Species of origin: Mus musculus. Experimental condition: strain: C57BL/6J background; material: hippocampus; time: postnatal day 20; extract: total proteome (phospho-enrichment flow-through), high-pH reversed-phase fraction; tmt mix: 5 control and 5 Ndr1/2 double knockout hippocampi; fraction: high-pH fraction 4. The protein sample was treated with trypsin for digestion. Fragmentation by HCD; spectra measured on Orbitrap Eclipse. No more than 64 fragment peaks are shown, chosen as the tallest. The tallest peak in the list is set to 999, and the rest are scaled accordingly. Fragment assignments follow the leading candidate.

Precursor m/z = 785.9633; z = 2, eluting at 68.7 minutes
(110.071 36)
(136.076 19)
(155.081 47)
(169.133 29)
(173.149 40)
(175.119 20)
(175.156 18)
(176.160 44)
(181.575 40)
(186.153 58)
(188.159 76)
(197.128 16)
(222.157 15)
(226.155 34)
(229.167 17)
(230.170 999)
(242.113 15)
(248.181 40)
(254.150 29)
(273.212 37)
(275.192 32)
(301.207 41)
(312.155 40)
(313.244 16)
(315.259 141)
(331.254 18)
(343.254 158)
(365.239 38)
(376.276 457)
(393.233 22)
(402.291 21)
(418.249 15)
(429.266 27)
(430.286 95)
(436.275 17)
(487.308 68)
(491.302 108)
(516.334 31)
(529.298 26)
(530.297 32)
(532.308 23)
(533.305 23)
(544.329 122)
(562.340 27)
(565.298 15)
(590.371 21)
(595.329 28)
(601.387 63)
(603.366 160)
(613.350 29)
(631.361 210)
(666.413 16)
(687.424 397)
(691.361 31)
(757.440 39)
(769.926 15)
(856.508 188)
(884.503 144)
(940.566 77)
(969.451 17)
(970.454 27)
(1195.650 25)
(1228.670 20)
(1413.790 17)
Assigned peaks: 376.276 y1 +K(tmt) | 491.302 y2 +D | 590.371 y3 +V | 687.424 y4 +P | 940.566 y7 +PGV | 1228.670 y11 | 343.254 b1 +(tmt)-L | 430.286 b2 +S | 487.308 b3 +G | 544.329 b4 +G | 631.361 b5 +S | 884.503 b8 +PGV | 1195.650 b11 +PVD | 613.350 b5-H2O | 315.259 a1 | 402.291 a2 | 516.334 a4 | 603.366 a5 | 856.508 a8 | 155.081 int(PG) | 169.133 int(VP-CO) | 197.128 int(VP) | 242.113 int(GSP) | 254.150 int(PGV) | 312.155 int(PVD) | 565.298 int(PGVPVD) | 230.170 cleaved tag
Rank 1: (tmt)-LSGGSPGVPVDK(tmt)
Probability: 0.99
Theoretical neutral mass: 1569.9132 Da | Bonds covered: 9 of 11 | Organism: Mus musculus | Precursor neutral mass: 1569.912 Da | Order taken from the database: P6-V8